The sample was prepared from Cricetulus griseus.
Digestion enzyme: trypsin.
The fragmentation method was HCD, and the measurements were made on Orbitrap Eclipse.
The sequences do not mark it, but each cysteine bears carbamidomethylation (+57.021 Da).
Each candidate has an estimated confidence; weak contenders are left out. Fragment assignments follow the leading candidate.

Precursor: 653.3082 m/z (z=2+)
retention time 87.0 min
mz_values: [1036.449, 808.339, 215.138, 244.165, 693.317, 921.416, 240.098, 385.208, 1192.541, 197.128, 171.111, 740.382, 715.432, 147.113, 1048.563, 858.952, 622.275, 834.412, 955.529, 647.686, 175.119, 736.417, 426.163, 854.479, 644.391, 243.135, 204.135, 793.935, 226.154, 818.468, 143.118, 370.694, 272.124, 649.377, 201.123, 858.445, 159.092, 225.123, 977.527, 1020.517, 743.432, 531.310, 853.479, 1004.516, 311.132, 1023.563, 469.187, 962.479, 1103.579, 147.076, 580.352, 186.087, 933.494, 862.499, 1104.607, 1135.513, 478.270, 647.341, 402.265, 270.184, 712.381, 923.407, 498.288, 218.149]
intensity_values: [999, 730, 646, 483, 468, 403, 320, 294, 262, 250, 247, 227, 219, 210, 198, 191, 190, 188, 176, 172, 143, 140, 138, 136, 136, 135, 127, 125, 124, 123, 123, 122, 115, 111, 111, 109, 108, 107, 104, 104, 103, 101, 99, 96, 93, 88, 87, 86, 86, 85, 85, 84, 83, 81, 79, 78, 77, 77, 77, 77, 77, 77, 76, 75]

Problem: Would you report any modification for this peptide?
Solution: No, nothing to report.

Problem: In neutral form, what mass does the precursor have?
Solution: Neutral mass: 1304.602 Da; formula: (m/z − 1.00728) × 2.

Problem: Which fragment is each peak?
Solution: 175.119: y1 +R; 622.275: y4 +CTW; 693.317: y5 +A; 808.339: y6 +D; 921.416: y7 +L; 1036.449: y8 +D; 1135.513: y9 +V; 1192.541: y10 +G; 171.111: b2 +LG; 270.184: b3 +V; 385.208: b4 +D; 498.288: b5 +L; 143.118: a2; 272.124: int GVD; 159.092: imm(W)

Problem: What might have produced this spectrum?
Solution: LGVDLDACTWR
Estimated confidence: good, 90%
Looks chimeric with: EQADFAIEALAK/2 at m/z 653.34, with 147.113: y1; 218.149: y2; 531.310: y5; 715.432: y7; 862.499: y8; 977.527: y9; 1048.563: y10